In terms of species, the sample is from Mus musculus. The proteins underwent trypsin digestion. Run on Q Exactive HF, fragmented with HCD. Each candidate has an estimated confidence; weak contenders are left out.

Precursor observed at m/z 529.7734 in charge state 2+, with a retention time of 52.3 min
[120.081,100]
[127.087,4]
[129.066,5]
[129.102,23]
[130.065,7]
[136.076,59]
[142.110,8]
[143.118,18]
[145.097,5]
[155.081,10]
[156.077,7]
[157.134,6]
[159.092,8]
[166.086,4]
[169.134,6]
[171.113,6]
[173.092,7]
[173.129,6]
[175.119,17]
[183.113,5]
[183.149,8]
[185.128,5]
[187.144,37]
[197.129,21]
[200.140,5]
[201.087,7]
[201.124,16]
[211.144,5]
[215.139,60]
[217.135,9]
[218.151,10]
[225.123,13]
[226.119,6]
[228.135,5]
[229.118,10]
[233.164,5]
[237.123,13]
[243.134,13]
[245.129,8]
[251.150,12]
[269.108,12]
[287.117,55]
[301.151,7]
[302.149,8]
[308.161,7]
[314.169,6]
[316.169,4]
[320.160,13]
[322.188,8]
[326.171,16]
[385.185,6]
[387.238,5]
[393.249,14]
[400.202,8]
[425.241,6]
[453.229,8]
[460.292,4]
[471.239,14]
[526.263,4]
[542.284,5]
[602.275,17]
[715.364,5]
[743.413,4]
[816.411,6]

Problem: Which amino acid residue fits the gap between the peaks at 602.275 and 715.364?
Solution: The gap comes to 113.089. The residue that fits is leucine or isoleucine (L/I), residue mass 113.084.

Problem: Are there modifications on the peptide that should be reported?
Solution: No, there is none to report.

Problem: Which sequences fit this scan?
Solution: ELTLMALHM
Conf.: 0.99

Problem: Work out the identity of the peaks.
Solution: 287.117 y2, 400.202 y3, 471.239 y4, 602.275 y5, 715.364 y6, 816.411 y7, 243.134 b2, 269.108 y2-H2O, 453.229 y4-H2O, 225.123 b2-H2O, 326.171 b3-H2O, 215.139 a2, 316.169 int. LMA, 322.188 int. ALH

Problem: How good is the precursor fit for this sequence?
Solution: We calculate m/z 529.7723, so the error is +2.1 ppm.

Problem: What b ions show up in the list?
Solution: b2.

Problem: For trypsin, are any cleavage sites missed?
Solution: There are none.